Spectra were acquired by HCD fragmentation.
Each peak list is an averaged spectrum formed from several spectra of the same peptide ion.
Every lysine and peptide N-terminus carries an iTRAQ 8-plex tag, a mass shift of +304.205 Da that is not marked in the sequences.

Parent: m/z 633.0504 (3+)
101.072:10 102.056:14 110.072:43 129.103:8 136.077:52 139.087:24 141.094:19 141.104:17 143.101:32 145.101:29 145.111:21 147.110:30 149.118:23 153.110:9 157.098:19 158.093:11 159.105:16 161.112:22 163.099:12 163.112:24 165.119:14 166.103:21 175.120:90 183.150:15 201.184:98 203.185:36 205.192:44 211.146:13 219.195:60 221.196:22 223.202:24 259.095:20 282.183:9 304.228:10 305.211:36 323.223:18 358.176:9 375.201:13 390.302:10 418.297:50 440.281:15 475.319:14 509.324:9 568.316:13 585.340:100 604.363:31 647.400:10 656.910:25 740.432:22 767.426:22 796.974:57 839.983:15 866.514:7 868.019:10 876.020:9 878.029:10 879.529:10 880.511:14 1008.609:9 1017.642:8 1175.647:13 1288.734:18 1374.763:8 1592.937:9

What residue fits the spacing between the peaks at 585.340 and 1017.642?
A gap of 432.302 fits lysine (K) with an iTRAQ 8-plex tag, residue mass 432.300.

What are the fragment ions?
175.12 (y1), 375.20 (y3), 585.34 (y5), 1017.64 (y6), 509.32 (y6^2), 647.40 (y8^2), 740.43 (y10^2), 418.30 (b1), 475.32 (b2), 604.36 (b3), 767.43 (b4), 880.51 (b5), 656.91 (b6^2), 158.09 (y1-17), 358.18 (y3-17), 568.32 (y5-17), 390.30 (a1), 282.18 (int(PLA)), 102.06 (E immonium), 136.08 (Y immonium), 305.21 (cleaved tag)

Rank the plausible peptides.
LGEYLKPLAER (secure, 99%)

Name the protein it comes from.
Glycerol dehydrogenase (gldA, P0A9S5), residues 21 to 31.

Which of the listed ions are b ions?
b1, b2, b3, b4, b5 and b6.

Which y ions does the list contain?
y1, y3, y5, y6, y8 and y10.